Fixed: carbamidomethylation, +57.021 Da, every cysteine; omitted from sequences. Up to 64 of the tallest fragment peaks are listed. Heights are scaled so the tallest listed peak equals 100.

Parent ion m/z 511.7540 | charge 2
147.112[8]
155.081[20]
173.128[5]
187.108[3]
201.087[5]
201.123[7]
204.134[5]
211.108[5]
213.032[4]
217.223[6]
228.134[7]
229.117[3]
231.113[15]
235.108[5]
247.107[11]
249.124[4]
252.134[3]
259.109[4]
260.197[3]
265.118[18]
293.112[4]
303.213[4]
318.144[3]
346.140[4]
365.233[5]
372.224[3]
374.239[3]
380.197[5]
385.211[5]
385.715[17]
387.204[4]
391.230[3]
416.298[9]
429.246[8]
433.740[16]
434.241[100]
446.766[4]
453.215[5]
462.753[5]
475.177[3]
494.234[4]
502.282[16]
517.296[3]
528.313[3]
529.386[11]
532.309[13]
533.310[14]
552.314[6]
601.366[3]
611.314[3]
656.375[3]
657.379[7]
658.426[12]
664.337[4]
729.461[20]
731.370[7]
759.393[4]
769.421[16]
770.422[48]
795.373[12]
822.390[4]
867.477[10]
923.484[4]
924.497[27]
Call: VQMM[Oxidation]LQEK (strong, 85%) / something unlisted (very weak, 15%)
Modified residues: oxidation on M4
Precursor error: -0.2 ppm
Explained intensity: 9%
Source protein: Nesprin-2 (SYNE2, F1MF78)
Position in protein: 4336-4343
Protein's organism: Bos taurus
Neutral mass: 1021.493 Da
Order not shown by the fragments: V1-Q2, L5-E7
Fragment ions:
m/z 795.373: y6
m/z 147.112: y1
m/z 731.370: y6-CH4SO
m/z 228.134: b2
m/z 211.108: b2-NH3
m/z 453.215: y7-H2O^2+
m/z 664.337: y5
m/z 517.296: y4

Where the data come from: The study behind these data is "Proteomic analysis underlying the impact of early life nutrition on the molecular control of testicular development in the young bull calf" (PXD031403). The sample was obtained from Bos taurus. Testis tissue homogenized, digested with PreOmics iST kit; label-free DDA on Q Exactive HF-X with M-Class UPLC, C18 column, 85 min gradient. Sample conditions: material: testes parenchyma. The peptides result from digestion with trypsin. Fragmentation technique: HCD.